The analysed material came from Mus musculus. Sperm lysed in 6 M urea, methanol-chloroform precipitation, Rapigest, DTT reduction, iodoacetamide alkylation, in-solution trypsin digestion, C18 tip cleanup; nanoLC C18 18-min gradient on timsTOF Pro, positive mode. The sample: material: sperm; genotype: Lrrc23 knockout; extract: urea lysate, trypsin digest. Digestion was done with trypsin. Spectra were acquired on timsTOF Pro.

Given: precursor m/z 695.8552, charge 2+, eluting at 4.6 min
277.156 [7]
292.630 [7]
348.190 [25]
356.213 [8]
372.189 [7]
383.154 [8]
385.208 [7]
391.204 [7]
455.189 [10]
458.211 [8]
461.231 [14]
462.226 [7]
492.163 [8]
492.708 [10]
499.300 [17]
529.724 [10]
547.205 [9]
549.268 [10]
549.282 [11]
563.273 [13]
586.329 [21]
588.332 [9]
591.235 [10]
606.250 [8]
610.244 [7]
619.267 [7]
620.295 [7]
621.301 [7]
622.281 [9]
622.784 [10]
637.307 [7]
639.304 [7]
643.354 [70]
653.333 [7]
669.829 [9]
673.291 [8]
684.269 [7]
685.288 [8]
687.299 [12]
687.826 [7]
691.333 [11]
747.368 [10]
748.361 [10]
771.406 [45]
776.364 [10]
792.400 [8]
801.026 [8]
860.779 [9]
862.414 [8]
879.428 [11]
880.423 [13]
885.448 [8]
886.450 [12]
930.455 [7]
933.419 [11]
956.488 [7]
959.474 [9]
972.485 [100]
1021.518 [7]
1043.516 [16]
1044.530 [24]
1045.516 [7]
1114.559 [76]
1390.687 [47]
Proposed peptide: IYAASNQGSGVPAR, confident, 99%
Chemical formula: C59H95N19O20
Mass error: -3.0 ppm
Share of listed intensity explained: 46%
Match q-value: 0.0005
Precursor neutral mass: 1389.696 Da
Termini: one end was not made by the enzyme
Peak labels: 277.156 -> b2 | 348.190 -> b3 | 499.300 -> y5 | 549.268 -> y12-NH3(2+) | 586.329 -> y6 | 620.295 -> b6 | 639.304 -> y13(2+) | 643.354 -> y7 | 748.361 -> b7 | 771.406 -> y8 | 885.448 -> y9 | 972.485 -> y10 | 1043.516 -> y11 | 1114.559 -> y12